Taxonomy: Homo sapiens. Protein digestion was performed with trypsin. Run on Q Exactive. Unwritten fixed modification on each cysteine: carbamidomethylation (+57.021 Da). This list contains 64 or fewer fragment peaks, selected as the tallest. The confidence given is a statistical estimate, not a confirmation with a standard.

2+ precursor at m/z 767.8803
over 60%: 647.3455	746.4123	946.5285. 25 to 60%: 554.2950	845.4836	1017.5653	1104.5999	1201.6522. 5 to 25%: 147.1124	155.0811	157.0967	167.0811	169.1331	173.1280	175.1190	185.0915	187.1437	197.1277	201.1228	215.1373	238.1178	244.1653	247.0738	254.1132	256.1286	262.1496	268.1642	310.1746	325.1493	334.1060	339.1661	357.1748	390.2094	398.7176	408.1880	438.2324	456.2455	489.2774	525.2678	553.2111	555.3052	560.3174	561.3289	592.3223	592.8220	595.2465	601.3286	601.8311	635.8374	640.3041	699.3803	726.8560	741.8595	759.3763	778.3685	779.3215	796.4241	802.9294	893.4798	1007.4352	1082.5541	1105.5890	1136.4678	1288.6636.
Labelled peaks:
m/z 175.1190: y1 +R
m/z 262.1496: y2 +S
m/z 390.2094: y3 +Q
m/z 489.2774: y4 +V
m/z 560.3174: y5 +A
m/z 647.3455: y6 +S
m/z 746.4123: y7 +V
m/z 845.4836: y8 +V
m/z 946.5285: y9 +T
m/z 1017.5653: y10 +A
m/z 1104.5999: y11 +S
m/z 1201.6522: y12 +P
m/z 601.3286: y12^2
m/z 247.0738: b2 +MD
m/z 334.1060: b3 +S
m/z 592.3223: y12-H2O^2
m/z 592.8220: y12-NH3^2
m/z 635.8374: y13-H2O^2
m/z 157.0967: SP-CO internal
m/z 167.0811: SP-H2O internal
m/z 173.1280: TV-CO internal
m/z 185.0915: SP internal
m/z 201.1228: TV internal
m/z 238.1178: PSA-H2O internal
m/z 256.1286: PSA internal
m/z 357.1748: PSAT internal
m/z 456.2455: PSATV internal
m/z 601.8311: y12^2 13C
Candidate: MDSPSATVVSAVQSR
Chance of being right: 0.99
Modified residues: none; Formula: C62H107N19O24S; Mass error: +0.2 ppm; Explained intensity: 65%; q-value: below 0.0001; Protein: Keratin, type II cytoskeletal 80 (KRT80, Q6KB66); Order not shown by the fragments: M1-D2